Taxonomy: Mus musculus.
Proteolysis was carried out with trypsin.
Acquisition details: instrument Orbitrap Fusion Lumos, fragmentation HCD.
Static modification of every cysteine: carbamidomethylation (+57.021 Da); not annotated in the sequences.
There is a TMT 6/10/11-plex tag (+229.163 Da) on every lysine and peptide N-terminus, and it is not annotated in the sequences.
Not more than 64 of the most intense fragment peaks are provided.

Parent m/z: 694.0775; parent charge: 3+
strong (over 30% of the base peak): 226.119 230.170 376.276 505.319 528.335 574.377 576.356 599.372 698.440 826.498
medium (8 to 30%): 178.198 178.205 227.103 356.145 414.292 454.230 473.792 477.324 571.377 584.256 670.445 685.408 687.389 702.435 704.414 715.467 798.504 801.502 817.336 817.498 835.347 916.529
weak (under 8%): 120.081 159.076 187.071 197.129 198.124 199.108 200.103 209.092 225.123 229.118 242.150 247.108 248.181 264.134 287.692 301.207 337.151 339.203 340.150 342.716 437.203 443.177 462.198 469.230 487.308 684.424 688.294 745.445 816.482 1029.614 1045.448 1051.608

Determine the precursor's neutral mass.
First m/z − 1.00728, then × 3: 2079.211 Da.

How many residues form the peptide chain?
15 residues long.

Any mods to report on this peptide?
No.

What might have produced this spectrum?
ALNAVQPQLDVQPTK, 99%

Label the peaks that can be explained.
376.28 -> y1 | 477.32 -> y2 | 574.38 -> y3 | 287.69 -> y3^2 | 702.44 -> y4 | 801.50 -> y5 | 916.53 -> y6 | 1029.61 -> y7 | 301.21 -> b1 | 414.29 -> b2 | 528.34 -> b3 | 599.37 -> b4 | 698.44 -> b5 | 826.50 -> b6 | 1051.61 -> b8 | 684.42 -> y4-H2O | 685.41 -> y4-NH3 | 342.72 -> y4-H2O^2 | 571.38 -> a4 | 670.45 -> a5 | 798.50 -> a6 | 198.12 -> internal-QP-CO | 199.11 -> internal-PT | 226.12 -> internal-QP | 229.12 -> internal-LD | 242.15 -> internal-QL | 339.20 -> internal-PQL | 454.23 -> internal-PQLD | 230.17 -> cleaved tag

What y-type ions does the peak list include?
y1, y2, y3, y4, y5, y6 and y7.

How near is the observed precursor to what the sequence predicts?
Taking 694.0771 as the calculated m/z, the error equals +0.6 ppm.

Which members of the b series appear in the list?
b1, b2, b3, b4, b5, b6 and b8.

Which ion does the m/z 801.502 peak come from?
m/z 801.502 is assigned as y5, that is, the last 5 residues (VQPTK), charge 1+.